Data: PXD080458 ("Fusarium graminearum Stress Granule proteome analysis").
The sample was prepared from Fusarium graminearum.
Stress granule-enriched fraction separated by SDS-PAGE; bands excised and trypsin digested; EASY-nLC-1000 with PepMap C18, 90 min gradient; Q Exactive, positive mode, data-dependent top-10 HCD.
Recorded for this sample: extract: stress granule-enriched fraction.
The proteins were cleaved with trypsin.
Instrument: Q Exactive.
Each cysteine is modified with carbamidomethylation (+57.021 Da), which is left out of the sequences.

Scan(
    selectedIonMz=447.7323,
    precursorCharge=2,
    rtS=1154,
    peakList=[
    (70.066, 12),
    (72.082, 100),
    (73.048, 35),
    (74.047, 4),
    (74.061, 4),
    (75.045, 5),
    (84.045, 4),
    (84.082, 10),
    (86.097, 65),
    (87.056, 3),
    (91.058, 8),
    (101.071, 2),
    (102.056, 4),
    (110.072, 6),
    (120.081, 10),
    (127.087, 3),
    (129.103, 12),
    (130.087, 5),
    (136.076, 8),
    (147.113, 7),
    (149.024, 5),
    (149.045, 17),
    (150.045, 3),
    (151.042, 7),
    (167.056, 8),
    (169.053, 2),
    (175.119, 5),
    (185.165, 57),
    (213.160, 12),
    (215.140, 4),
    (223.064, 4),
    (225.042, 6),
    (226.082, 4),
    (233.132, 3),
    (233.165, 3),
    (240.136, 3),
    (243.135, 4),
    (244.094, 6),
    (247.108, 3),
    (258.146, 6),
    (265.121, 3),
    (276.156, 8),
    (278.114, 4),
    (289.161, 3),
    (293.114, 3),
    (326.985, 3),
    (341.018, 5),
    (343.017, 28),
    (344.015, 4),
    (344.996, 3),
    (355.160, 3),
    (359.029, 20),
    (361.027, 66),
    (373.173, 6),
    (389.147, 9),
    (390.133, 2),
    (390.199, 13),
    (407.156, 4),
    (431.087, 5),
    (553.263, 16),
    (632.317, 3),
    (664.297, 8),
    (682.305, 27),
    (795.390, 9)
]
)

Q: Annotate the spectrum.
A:
147.113 y(1)
276.156 y(2)
390.199 y(3)
553.263 y(4)
682.305 y(5)
795.390 y(6)
213.160 b(2)
129.103 y(1)-H2O
130.087 y(1)-NH3
258.146 y(2)-H2O
373.173 y(3)-NH3
664.297 y(5)-H2O
185.165 a(2)
215.140 int. LE-CO
226.082 int. NE-H2O
243.135 int. LE
244.094 int. NE
265.121 int. EY-CO
278.114 int. YN
293.114 int. EY
389.147 int. EYN-H2O
407.156 int. EYN
72.082 immonium V
84.045 immonium E-H2O
84.082 immonium K-NH3
86.097 immonium L/I
87.056 immonium N
102.056 immonium E
136.076 immonium Y

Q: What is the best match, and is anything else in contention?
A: VLEYNEK
Conf.: 0.99
Next best: none

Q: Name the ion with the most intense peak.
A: Ion: immonium V. m/z: 72.082. Corresponds to the immonium ion of valine.